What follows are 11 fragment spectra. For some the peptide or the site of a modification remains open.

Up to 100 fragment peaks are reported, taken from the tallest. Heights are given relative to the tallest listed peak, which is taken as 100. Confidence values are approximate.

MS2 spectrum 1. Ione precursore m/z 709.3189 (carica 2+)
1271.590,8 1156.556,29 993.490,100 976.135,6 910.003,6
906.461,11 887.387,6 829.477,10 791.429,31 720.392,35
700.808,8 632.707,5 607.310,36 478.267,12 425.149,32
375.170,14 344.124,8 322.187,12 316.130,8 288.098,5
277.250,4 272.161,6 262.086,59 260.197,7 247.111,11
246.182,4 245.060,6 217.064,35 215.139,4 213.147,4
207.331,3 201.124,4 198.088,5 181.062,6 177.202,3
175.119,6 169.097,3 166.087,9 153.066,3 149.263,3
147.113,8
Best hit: M[+15.9949]NYSDAIEW[+31.9898]LK
Confidence in the match: 0.90
Alternative assignments: none close
Modifications: oxidation on M1 and dioxidation on W9
Share of listed intensity explained: 66%
Bonds covered: 9 of 10
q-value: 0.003
Protein match: Asparagine--tRNA ligase, cytoplasmic (Nars1, Q8BP47)
Residues the ladder does not order: M1-N2
Fragment ions:
ion	m/z
y1	147.113
b2-CH4SO	198.088
b2-NH3	245.060
y2	260.197
b2	262.086
b3	425.149
y3	478.267
y4	607.310
p-NH3²⁺	700.808
y5	720.392
y6	791.429
y7	906.461
y8	993.490
y9	1156.556

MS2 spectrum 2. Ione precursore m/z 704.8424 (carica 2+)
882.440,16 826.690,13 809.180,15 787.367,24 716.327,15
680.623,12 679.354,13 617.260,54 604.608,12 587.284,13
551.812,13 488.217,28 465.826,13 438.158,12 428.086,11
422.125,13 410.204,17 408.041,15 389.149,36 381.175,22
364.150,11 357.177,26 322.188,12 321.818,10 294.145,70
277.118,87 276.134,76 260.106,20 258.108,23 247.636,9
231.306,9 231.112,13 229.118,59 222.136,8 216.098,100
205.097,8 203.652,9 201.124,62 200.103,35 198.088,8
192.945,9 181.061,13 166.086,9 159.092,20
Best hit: EVMQEVAQLSQF
Confidence in the match: 0.98
Alternative assignments: none close
Modifications: none
Share of listed intensity explained: 71%
Bonds covered: 8 of 11
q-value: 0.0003
Protein match: Serine--tRNA ligase, cytoplasmic (Sars1, P26638)
Residues the ladder does not order: E1-V2, M3-Q4, Q8-L9
Fragment ions:
ion	m/z
y1	166.086
SQ-H2O internal	198.088
AQ internal	200.103
a2	201.124
SQ internal	216.098
b2	229.118
QE internal	258.108
MQ internal	260.106
y2-H2O	276.134
y2-NH3	277.118
y2	294.145
QEV internal	357.177
y3-NH3	364.150
y3	381.175
MQE internal	389.149
b4	488.217
b5	617.260
b6	716.327
b7	787.367

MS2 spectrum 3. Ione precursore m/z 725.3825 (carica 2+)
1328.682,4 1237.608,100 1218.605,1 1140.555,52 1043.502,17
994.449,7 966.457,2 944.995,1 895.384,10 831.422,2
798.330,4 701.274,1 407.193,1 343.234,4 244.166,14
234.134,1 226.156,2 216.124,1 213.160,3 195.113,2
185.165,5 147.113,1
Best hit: VLPPPDSQSADVPK
Confidence in the match: 0.75
Alternative assignments: something else (0.25)
Fragment ions:
ion	m/z
y1	147.113
a2	185.165
PP internal	195.113
b2	213.160
y2-H2O	226.156
y2	244.166
y3	343.234
PPPD internal	407.193
y8	831.422
y10	1043.502
y11	1140.555
y12	1237.608

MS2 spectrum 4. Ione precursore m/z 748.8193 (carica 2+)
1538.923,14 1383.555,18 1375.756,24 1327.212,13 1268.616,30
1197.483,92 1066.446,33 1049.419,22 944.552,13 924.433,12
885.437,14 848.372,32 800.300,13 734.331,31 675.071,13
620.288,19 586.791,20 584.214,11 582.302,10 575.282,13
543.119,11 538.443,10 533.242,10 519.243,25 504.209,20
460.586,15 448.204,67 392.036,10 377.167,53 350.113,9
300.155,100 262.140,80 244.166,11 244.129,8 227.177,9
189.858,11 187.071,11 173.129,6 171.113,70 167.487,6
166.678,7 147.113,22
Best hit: LGEMW[+31.9898]NNTAADDK
Confidence in the match: 0.90
Alternative assignments: none close
Modifications: dioxidation on W5
Share of listed intensity explained: 65%
Bonds covered: 12 of 12
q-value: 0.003
Residues the ladder does not order: none
Fragment ions:
ion	m/z
y1	147.113
b2	171.113
GE internal	187.071
y2-H2O	244.129
y2	262.140
b3	300.155
y3	377.167
y4	448.204
y5	519.243
y6	620.288
y7	734.331
y8	848.372
y9	1066.446
y10	1197.483
y12	1383.555

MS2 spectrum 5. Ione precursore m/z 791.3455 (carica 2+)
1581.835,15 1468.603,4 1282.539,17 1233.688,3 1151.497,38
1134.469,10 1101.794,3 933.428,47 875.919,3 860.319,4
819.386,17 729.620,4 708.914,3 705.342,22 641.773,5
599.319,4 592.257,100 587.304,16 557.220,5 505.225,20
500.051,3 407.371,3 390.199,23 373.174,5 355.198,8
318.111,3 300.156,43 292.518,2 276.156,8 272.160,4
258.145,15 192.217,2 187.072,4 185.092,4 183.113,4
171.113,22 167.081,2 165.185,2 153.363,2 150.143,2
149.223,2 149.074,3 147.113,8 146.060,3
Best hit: LGEMW[+31.9898]NNLSDNEK
Confidence in the match: 0.90
Alternative assignments: none close
Modifications: dioxidation on W5
Share of listed intensity explained: 81%
Bonds covered: 12 of 12
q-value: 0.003
Protein match: High mobility group protein B3 (Hmgb3, O54879)
Residues the ladder does not order: none
Fragment ions:
ion	m/z
y1	147.113
b2	171.113
GE internal	187.072
y2-H2O	258.145
a3	272.160
y2	276.156
b3	300.156
GEM internal	318.111
y3-NH3	373.174
y3	390.199
y4	505.225
y5	592.257
y10²⁺	641.773
y6	705.342
y7	819.386
b7-NH3	860.319
y8	933.428
y9-NH3	1134.469
y9	1151.497
y10	1282.539
y12	1468.603

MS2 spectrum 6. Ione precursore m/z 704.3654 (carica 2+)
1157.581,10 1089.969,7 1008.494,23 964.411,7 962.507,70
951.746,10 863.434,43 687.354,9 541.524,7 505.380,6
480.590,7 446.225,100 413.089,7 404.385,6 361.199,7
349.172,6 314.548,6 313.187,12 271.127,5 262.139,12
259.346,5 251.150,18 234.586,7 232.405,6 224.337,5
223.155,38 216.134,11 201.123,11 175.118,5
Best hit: HLQAQGVEVPSKD
Confidence in the match: 0.90
Alternative assignments: none close
Modifications: none
Share of listed intensity explained: 70%
Bonds covered: 5 of 12
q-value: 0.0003
Protein match: Eukaryotic translation initiation factor 5B (Eif5b, Q05D44)
Residues the ladder does not order: H1-L2, Q3-E8, K12-D13
Fragment ions:
ion	m/z
SK internal	216.134
a2	223.155
b2	251.150
y2	262.139
LQA internal	313.187
y3	349.172
b3-H2O	361.199
y4	446.225
b8	863.434
b9	962.507
y11	1157.581

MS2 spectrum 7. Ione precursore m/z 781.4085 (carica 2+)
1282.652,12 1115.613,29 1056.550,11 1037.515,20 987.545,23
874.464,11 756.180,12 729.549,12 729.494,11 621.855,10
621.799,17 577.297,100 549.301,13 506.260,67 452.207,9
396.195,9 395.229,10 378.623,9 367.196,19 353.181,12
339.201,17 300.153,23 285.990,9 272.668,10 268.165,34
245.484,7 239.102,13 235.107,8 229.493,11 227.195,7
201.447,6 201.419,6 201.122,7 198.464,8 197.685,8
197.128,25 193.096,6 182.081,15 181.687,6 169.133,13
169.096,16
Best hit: GELTDSLVAVAPVAGY
Confidence in the match: 0.75
Alternative assignments: something else (0.25)
Fragment ions:
ion	m/z
y1	182.081
y2	239.102
VAP internal	268.165
b3	300.153
AVAP internal	339.201
y5	506.260
y6	577.297
b11	1056.550

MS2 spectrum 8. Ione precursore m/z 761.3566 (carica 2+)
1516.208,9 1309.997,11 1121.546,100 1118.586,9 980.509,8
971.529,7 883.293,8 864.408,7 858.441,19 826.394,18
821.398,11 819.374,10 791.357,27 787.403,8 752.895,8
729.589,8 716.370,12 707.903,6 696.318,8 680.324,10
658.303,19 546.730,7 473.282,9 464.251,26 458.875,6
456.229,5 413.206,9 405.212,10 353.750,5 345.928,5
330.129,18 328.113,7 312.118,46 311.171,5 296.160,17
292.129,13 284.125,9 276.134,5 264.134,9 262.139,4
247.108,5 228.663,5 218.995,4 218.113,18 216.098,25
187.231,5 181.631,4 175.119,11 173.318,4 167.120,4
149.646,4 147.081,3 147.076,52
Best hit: EEAAPPTPAPDDLAQ
Confidence in the match: 0.90
Alternative assignments: none close
Modifications: none
Share of listed intensity explained: 50%
Bonds covered: 6 of 14
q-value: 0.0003
Protein match: Protein LYRIC (Mtdh, Q80WJ7)
Residues the ladder does not order: E1-A3, P5-T7, P8-A9, P10-L13
Fragment ions:
ion	m/z
y1	147.076
y2	218.113
APD internal	284.125
PPT internal	296.160
b3-H2O	312.118
PDD internal	328.113
b3	330.129
PPTPA internal	464.251
y6	658.303
b7	696.318
y8	826.394
b9	864.408
y11	1121.546

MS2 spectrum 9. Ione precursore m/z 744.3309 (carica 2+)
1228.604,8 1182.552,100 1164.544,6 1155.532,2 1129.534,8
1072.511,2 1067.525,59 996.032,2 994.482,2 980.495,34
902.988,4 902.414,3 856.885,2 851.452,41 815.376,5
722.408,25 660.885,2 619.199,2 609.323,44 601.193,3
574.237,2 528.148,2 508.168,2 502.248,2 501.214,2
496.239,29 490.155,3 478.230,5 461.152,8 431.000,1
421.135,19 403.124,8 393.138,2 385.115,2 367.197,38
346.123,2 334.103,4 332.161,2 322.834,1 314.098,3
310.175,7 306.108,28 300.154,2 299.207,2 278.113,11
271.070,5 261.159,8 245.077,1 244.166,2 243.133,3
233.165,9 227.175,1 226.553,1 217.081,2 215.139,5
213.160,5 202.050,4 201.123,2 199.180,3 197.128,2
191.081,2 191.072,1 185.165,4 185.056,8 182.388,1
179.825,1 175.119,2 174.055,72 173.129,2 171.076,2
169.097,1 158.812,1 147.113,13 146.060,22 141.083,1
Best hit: SW[+31.9898]DSEEILEGYK
Confidence in the match: 0.90
Alternative assignments: none close
Modifications: dioxidation on W2
Share of listed intensity explained: 70%
Bonds covered: 10 of 11
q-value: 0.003
Protein match: Asparagine--tRNA ligase, cytoplasmic (Nars1, Q8BP47)
Residues the ladder does not order: S1-W2
Fragment ions:
ion	m/z
y1	147.113
IL-CO internal	199.180
EI-CO internal	215.139
SE internal	217.081
IL internal	227.175
EI internal	243.133
a2	278.113
LEG internal	300.154
b2	306.108
y2	310.175
W[+31.9898]D internal	334.103
SEE internal	346.123
y3	367.197
a3	393.138
b3-H2O	403.124
b3	421.135
DSEE internal	461.152
y4-H2O	478.230
b4-H2O	490.155
y4	496.239
b4	508.168
y5	609.323
b5-H2O	619.199
y6	722.408
y7	851.452
y8	980.495
y9	1067.525
y10-H2O	1164.544
y10	1182.552

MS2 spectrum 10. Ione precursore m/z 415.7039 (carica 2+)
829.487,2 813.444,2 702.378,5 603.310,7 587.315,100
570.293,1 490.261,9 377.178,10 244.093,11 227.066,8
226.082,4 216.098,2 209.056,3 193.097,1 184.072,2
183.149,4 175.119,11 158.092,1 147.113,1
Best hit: DQPLSDR
Confidence in the match: 0.98
Alternative assignments: none close
Modifications: none
Share of listed intensity explained: 85%
Bonds covered: 4 of 6
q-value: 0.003
Protein match: Lysine--tRNA ligase (Kars1, Q8R2P8)
Residues the ladder does not order: D1-Q2, S5-D6
Fragment ions:
ion	m/z
y1-NH3	158.092
y1	175.119
a2	216.098
b2-H2O	226.082
b2-NH3	227.066
b2	244.093
y3	377.178
y4	490.261
y5-NH3	570.293
y5	587.315

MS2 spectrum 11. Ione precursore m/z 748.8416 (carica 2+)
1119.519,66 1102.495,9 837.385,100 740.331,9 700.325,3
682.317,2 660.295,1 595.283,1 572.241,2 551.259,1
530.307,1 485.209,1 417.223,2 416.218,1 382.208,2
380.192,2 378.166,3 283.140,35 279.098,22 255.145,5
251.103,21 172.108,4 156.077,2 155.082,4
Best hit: DYVPGQPPASQNSH
Confidence in the match: 0.99
Alternative assignments: none close
Modifications: none
Share of listed intensity explained: 94%
Bonds covered: 7 of 13
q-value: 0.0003
Protein match: Bifunctional glutamate/proline--tRNA ligase (Eprs1, Q8CGC7)
Residues the ladder does not order: D1-Y2, P4-Q6, P8-A9, Q11-S13
Fragment ions:
ion	m/z
PG internal	155.082
y1	156.077
a2	251.103
b2	279.098
PGQ internal	283.140
b3	378.166
PGQP internal	380.192
VPGQ internal	382.208
y4	485.209
y11-H2O²⁺	551.259
y5	572.241
PPASQN internal	595.283
b6	660.295
y13-H2O²⁺	682.317
y7	740.331
y8	837.385
y11-NH3	1102.495
y11	1119.519

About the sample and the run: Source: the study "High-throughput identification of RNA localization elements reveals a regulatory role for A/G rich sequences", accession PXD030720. The sample material stems from Mus musculus. Desthiobiotinylated in vitro transcribed RNA probes on streptavidin beads incubated with differentiated CAD or N2a cell lysate; eluates TCA-precipitated, microwave-assisted trypsin digestion; nanoAcquity UPLC with Q Exactive, HCD; MaxQuant label-free. Proteolysis was carried out with trypsin. Data were collected on Q Exactive HF. Peaks come from MaxQuant's processed lists, in which most multiply charged fragments are given as 1+.